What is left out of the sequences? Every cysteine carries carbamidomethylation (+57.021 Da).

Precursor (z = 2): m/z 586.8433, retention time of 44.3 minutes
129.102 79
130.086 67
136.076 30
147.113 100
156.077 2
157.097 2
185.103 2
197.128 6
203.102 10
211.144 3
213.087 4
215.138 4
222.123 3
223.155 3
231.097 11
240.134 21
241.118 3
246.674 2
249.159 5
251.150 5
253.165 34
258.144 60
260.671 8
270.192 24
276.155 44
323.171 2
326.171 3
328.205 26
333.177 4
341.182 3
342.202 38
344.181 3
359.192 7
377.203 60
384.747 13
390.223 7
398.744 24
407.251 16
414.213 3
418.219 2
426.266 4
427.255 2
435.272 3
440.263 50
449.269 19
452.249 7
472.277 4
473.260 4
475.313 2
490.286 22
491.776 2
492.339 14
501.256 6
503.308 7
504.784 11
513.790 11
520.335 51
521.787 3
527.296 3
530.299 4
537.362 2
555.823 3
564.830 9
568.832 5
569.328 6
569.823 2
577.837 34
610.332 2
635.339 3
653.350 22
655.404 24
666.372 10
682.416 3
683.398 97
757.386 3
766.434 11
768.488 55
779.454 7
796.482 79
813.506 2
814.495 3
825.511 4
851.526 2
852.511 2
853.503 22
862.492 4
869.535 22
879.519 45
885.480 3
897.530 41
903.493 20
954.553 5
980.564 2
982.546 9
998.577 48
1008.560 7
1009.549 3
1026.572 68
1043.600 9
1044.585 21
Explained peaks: 129.102 y1-H2O, 130.086 y1-NH3, 136.076 imm. Y, 147.113 y1, 197.128 int. LT-H2O, 203.102 int. TE-CO, 213.087 int. TE-H2O, 215.138 int. LT, 223.155 int. HL-CO, 231.097 int. TE, 251.150 int. HL, 253.165 b2-NH3, 258.144 y2-H2O, 260.671 b4^2, 270.192 b2, 276.155 y2, 326.171 int. LTE-H2O, 342.202 b5^2, 344.181 int. LTE, 359.192 y3-H2O, 377.203 y3, 390.223 b3-NH3, 398.744 b6^2, 407.251 b3, 414.213 int. HLY, 440.263 b7-H2O^2, 449.269 b7^2, 452.249 y7^2, 472.277 y4-H2O, 473.260 y4-NH3, 490.286 y4, 492.339 a4, 503.308 b4-NH3, 504.784 b8-H2O^2, 513.790 b8^2, 520.335 b4, 521.787 y8-NH3^2, 527.296 int. HLYL, 530.299 y8^2, 577.837 precursor-H2O^2, 635.339 y5-H2O, 653.350 y5, 655.404 a5, 666.372 b5-NH3, 683.398 b5, 766.434 y6, 768.488 a6, 779.454 b6-NH3, 796.482 b6, 869.535 a7, 879.519 b7-H2O, 885.480 y7-H2O, 897.530 b7, 903.493 y7, 998.577 a8, 1008.560 b8-H2O, 1009.549 b8-NH3, 1026.572 b8
Leading candidate: LRHLYLTEK
Certainty: confident
Also possible: none close
Calculated mass: 1171.6713 Da
Precursor error: +0.6 ppm
Cleavages seen: 8 of 8
Peptide ends: one end was not made by the enzyme
Stretches of unproven order: none

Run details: Digestion was done with trypsin. Instrument = Orbitrap Exploris 480; fragmentation = HCD.